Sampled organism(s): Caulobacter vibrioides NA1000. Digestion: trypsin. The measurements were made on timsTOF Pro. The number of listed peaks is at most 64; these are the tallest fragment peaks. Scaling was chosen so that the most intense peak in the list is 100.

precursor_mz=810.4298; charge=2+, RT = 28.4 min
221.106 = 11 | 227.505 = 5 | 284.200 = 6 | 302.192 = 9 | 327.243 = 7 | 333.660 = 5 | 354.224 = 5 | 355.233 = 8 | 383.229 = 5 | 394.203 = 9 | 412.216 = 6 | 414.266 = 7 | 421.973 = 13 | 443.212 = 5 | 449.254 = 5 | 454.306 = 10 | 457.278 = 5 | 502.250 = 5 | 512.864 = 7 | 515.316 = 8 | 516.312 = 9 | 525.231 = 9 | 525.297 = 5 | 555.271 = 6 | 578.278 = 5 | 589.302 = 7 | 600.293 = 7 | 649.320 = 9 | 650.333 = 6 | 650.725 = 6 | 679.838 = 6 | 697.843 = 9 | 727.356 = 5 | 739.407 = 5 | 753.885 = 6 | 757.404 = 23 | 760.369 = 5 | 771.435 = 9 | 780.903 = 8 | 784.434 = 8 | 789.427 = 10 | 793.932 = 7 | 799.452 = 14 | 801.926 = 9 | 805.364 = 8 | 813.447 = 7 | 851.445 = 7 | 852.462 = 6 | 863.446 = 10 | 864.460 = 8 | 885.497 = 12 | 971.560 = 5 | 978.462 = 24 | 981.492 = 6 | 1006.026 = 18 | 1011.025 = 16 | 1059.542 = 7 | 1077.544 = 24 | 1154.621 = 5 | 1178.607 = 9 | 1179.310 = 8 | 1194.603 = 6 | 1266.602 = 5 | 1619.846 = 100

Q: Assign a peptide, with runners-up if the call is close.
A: LLGASTVDLTAEHHR
Match confidence: firm
Alternative assignments: none

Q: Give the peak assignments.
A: 284.20: b3; 355.23: b4; 525.30: b6-H2O; 578.28: y4; 649.32: y5; 739.41: b8-H2O; 753.89: y14^2; 757.40: b8; 801.93: prec-NH3^2; 863.45: y7; 978.46: y8; 1059.54: y9-H2O; 1077.54: y9; 1178.61: y10; 1619.85: prec

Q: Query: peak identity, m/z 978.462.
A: m/z 978.462 = y8; the last 8 residues (DLTAEHHR), charge 1+.